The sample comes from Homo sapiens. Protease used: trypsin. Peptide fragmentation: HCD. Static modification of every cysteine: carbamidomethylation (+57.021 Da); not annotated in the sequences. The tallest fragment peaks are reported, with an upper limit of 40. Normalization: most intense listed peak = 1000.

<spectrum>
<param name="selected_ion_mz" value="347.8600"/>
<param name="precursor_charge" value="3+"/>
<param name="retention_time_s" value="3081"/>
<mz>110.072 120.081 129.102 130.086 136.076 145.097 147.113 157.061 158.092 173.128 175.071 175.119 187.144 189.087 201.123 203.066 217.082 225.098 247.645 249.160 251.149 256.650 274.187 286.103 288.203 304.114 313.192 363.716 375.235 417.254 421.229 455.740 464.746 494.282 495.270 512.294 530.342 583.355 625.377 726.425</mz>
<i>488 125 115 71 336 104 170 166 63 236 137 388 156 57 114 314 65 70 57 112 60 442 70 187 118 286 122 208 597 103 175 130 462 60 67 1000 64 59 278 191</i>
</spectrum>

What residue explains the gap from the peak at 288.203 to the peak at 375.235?
Subtraction gives 87.032, which matches the residue mass of serine (S) (87.032).

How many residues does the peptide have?
The peptide has 9 residues.

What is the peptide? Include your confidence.
LSDTLHSLR
Confidence: almost certain, 99%

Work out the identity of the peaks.
175.119: y1
288.203: y2
375.235: y3
512.294: y4
256.650: y4^2
625.377: y5
313.192: y5^2
726.425: y6
363.716: y6^2
421.229: y7^2
464.746: y8^2
201.123: b2
158.092: y1-NH3
494.282: y4-H2O
495.270: y4-NH3
247.645: y4-H2O^2
455.740: y8-H2O^2
173.128: a2
175.071: internal SD-CO
189.087: internal DT-CO
203.066: internal SD
217.082: internal DT
225.098: internal HS
251.149: internal LH
286.103: internal SDT-H2O
304.114: internal SDT
110.072: immonium H

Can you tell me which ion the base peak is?
The m/z 512.294 peak is y4, meaning the last 4 residues (HSLR), charge 1+.

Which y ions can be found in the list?
y1, y2, y3, y4, y5, y6, y7 and y8.

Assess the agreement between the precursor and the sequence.
The calculated m/z comes out at 347.8611, for an error of -3.1 ppm.

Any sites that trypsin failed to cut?
None were missed.